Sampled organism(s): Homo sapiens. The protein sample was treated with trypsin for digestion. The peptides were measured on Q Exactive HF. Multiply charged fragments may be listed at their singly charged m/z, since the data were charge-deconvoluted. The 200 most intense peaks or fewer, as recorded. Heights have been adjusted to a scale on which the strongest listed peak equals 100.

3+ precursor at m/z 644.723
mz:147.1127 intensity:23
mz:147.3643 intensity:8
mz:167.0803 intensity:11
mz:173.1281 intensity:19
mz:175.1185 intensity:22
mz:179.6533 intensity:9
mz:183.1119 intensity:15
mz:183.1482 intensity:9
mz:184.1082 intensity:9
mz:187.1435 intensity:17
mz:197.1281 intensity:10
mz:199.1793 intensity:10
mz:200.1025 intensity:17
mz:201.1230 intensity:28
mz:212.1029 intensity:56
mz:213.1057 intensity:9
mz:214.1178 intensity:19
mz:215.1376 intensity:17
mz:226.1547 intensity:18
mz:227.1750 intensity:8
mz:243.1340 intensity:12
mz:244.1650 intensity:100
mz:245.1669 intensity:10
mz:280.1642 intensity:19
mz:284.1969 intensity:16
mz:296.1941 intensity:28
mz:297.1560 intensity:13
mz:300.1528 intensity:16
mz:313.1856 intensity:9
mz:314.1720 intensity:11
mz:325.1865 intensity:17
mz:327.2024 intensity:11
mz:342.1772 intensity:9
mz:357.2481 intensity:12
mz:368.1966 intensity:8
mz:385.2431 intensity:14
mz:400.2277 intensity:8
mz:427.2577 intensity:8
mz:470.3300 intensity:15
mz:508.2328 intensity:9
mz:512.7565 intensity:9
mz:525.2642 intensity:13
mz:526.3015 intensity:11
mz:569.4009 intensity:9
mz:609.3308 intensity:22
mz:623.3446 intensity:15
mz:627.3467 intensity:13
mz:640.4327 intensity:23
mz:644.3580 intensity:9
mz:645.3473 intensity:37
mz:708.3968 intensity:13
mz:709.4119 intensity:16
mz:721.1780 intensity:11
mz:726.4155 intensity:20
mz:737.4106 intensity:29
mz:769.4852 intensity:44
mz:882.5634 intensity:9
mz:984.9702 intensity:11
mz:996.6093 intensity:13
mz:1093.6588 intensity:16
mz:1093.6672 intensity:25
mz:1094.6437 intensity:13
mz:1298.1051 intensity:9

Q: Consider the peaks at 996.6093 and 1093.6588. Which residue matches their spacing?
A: With a residue mass of 97.0528, proline (P) matches the gap of 97.0495.

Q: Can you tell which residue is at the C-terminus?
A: The residue is lysine (K).

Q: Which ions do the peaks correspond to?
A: 147.11 y1+; 173.13 a2+; 183.11 b2-H2O+; 184.11 internal-PN-CO; 187.14 internal-TI-CO; 197.13 internal-TI-H2O; 199.18 internal-LL-CO; 200.10 internal-AQ; 201.12 b2+; 212.10 internal-PN; 213.11 internal-PN iso1; 214.12 internal-GGV; 215.14 internal-TI; 226.15 y2-H2O+; 227.18 internal-LL; 243.13 internal-IQ(deam); 244.17 y2+; 245.17 y2+ iso1; 284.20 internal-AVL; 296.19 b3-H2O+; 300.15 internal-Q(deam)AV; 313.19 internal-IAQ; 314.17 internal-IQ(deam)A; 325.19 internal-LPN; 327.20 internal-GGVL; 342.18 internal-QGGV; 357.25 y3+; 385.24 b4+; 470.33 y4+; 525.26 internal-PNIQ(deam)A; 569.40 y5+; 609.33 b7-H2O+; 627.35 b7+; 640.43 y6+; 708.40 b8-H2O+; 726.42 b8+; 769.49 y7+; 882.56 y8+; 996.61 y9+; 1093.66 y10+

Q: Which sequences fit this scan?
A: VTIAQGGVLPNIQ(deam)AVLLPK [0.99]

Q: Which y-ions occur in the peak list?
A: y1, y2, y3, y4, y5, y6, y7, y8, y9 and y10.

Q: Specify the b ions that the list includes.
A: b2, b4, b7 and b8.

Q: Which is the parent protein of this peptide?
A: Histone H2A type 1-A (H2AC1, Q96QV6), residues 101 to 119 (not unique: other genes encoding it, 12).

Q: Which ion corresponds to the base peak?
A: m/z 244.1650 corresponds to y2+, i.e. the last 2 residues (PK), charge 1+.